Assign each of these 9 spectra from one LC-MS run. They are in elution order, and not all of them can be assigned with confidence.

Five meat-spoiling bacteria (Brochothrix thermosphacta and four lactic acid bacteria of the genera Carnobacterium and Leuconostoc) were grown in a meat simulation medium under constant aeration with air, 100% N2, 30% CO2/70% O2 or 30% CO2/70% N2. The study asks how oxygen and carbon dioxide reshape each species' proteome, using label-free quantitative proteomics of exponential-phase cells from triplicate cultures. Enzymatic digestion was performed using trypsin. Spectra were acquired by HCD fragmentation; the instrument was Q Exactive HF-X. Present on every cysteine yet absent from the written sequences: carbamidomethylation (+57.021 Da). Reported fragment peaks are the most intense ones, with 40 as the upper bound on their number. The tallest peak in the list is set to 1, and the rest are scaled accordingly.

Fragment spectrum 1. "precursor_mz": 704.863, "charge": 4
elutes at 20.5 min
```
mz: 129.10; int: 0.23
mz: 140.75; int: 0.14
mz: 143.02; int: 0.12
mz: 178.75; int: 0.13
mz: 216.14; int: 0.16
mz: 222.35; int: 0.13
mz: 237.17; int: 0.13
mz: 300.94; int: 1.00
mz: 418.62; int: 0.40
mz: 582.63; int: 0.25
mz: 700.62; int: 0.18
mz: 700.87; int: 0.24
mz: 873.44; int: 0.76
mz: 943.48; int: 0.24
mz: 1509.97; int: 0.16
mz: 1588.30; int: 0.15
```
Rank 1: unassigned
Neutral mass: 2815.423 Da

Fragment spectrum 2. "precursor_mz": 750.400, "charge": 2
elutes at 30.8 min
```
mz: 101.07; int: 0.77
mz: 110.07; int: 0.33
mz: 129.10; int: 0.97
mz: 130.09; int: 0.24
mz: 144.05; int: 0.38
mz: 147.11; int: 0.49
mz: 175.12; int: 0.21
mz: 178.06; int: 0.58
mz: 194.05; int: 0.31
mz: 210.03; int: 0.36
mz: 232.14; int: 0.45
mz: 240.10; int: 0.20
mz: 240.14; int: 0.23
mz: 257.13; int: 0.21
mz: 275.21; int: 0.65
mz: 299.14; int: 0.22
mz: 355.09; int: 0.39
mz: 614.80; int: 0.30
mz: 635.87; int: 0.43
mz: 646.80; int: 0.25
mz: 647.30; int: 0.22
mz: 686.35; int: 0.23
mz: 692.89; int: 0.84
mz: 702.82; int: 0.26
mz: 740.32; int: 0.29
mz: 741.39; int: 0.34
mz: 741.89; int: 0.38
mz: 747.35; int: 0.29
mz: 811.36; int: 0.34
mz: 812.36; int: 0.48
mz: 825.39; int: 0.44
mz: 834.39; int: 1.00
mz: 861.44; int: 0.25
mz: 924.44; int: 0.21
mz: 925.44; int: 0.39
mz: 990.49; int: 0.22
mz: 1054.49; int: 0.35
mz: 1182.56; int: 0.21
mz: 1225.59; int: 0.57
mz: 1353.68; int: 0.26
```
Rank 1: DNPELREEIEKK
Probability: 85%
Modifications: none
Calculated mass: 1498.7627 Da
Neutral mass: 1498.785 Da
Peak annotations: 129.10 y1-H2O, 692.89 y11^2, 275.21 y2, 1225.59 b10, 147.11 y1, 635.87 y10^2, 741.89 p-NH3^2, 741.39 p-H2O^2, 1353.68 b11, 130.09 y1-NH3, 299.14 a3

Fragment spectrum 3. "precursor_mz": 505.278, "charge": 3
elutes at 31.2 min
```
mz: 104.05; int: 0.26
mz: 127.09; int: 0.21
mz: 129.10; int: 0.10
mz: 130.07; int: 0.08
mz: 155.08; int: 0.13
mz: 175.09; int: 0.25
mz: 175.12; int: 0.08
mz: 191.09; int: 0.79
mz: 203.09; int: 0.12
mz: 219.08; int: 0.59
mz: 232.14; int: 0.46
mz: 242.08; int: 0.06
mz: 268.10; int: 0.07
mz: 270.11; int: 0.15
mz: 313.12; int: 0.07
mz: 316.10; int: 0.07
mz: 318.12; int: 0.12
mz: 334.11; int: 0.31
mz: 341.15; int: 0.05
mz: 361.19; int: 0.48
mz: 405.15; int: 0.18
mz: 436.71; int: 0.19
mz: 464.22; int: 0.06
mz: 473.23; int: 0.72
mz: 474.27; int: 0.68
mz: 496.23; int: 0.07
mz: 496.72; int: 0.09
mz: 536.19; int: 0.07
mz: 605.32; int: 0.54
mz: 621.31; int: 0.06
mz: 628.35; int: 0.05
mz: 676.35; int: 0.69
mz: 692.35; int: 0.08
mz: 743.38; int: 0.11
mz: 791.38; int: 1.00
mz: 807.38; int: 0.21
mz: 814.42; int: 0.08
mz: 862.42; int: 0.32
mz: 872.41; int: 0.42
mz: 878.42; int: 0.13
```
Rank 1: unassigned
Neutral mass: 1512.812 Da

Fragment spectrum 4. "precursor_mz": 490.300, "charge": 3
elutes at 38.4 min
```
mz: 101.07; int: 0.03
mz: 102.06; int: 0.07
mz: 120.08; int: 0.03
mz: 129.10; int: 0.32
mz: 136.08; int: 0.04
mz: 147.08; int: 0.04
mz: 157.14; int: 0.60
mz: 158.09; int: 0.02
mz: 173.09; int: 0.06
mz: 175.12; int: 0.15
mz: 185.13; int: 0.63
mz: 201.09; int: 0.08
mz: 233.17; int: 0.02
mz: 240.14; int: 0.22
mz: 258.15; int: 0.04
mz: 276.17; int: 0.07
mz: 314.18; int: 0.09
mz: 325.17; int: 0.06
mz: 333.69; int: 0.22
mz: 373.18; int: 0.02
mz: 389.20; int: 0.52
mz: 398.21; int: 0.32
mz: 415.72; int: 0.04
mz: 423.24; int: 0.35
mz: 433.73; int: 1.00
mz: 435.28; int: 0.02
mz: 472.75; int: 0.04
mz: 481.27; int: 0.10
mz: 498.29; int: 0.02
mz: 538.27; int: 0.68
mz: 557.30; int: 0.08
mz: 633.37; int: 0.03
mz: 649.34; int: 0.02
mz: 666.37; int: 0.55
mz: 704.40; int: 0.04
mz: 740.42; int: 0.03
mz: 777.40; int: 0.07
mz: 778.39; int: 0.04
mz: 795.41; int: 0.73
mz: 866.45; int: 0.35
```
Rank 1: unassigned
Neutral mass: 1467.878 Da

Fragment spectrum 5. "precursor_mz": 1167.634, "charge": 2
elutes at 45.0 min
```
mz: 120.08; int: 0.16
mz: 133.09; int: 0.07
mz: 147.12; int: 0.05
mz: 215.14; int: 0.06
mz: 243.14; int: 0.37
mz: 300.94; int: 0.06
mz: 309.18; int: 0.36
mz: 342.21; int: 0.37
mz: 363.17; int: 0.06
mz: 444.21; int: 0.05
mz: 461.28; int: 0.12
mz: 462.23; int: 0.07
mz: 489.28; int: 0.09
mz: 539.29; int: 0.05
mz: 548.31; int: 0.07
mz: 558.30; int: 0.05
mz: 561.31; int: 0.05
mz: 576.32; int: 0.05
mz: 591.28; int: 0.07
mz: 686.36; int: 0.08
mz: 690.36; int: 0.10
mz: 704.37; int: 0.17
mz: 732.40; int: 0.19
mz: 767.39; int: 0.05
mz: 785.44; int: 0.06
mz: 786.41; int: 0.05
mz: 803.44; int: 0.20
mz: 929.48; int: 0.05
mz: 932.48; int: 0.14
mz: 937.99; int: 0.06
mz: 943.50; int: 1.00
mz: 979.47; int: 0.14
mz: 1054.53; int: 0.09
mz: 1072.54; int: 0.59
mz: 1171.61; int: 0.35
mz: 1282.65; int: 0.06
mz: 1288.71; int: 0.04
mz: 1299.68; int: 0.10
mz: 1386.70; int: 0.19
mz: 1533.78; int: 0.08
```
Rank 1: unidentified
Neutral mass: 2333.253 Da

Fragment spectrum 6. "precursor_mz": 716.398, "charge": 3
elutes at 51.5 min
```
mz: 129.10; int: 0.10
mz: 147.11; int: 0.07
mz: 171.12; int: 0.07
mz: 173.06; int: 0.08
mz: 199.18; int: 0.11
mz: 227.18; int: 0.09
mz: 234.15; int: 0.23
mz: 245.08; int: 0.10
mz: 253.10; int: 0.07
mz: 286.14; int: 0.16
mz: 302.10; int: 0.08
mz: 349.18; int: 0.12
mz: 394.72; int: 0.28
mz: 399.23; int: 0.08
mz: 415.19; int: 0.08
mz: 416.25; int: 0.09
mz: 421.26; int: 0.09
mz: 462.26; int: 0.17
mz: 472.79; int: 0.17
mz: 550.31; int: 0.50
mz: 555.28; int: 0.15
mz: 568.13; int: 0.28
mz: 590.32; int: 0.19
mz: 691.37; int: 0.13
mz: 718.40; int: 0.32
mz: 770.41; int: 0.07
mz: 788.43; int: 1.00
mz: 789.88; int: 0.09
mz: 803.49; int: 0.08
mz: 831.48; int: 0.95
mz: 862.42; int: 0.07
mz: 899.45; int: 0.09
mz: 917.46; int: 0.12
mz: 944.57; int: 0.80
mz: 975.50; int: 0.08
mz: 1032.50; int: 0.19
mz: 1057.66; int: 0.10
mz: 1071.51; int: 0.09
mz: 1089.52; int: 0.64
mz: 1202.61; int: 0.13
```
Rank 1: no reliable match
Neutral mass: 2146.172 Da

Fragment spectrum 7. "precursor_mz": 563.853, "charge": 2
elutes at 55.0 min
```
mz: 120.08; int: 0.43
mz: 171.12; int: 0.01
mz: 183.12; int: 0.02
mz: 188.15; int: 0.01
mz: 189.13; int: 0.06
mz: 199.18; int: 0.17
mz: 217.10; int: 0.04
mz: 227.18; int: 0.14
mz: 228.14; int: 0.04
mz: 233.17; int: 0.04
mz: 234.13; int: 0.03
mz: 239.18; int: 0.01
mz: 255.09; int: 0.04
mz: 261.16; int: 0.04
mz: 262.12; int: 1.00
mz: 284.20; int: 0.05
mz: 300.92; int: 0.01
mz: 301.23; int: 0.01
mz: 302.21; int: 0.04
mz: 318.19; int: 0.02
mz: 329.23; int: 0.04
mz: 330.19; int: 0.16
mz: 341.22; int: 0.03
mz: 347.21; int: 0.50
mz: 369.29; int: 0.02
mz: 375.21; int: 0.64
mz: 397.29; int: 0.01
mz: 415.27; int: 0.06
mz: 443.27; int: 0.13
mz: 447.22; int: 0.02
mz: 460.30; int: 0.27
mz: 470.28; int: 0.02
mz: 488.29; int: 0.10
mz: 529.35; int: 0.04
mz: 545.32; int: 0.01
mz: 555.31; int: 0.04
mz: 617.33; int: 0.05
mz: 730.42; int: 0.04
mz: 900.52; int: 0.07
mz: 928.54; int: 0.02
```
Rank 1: none found
Neutral mass: 1125.691 Da

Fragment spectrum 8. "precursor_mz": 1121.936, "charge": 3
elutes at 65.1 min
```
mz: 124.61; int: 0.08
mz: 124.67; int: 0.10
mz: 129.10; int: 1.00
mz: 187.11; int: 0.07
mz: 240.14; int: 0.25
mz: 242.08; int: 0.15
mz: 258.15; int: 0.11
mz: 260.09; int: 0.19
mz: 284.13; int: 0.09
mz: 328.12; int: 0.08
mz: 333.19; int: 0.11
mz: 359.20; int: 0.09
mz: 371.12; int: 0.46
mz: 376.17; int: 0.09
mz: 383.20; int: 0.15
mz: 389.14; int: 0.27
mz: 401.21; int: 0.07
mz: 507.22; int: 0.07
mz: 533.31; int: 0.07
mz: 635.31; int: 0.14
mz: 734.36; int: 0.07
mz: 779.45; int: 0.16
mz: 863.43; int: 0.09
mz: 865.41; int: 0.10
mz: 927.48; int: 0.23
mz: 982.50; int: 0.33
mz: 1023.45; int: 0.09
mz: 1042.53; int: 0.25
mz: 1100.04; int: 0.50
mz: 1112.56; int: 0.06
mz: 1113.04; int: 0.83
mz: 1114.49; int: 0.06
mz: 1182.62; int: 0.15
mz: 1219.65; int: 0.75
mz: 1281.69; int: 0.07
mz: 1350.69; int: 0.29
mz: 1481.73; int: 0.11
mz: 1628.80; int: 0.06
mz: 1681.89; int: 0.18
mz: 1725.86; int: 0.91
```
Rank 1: not identified
Neutral mass: 3362.786 Da

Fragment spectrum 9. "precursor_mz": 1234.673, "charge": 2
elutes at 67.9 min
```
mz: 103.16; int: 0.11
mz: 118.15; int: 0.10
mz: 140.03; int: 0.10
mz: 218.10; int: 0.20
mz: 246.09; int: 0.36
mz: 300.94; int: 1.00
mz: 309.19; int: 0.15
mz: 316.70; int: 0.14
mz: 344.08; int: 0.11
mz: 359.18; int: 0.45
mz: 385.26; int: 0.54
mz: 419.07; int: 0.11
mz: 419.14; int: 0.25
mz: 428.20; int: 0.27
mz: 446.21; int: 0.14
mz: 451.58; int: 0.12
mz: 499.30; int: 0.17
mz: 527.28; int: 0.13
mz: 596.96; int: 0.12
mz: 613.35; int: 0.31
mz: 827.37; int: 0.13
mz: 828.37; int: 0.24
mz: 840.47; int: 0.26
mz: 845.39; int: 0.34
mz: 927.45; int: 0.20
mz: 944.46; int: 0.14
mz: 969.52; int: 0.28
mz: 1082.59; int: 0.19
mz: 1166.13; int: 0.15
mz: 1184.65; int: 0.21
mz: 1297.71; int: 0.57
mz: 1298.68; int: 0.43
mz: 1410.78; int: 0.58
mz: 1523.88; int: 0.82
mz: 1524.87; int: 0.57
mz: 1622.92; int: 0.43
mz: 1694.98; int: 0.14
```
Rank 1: unassigned
Neutral mass: 2467.331 Da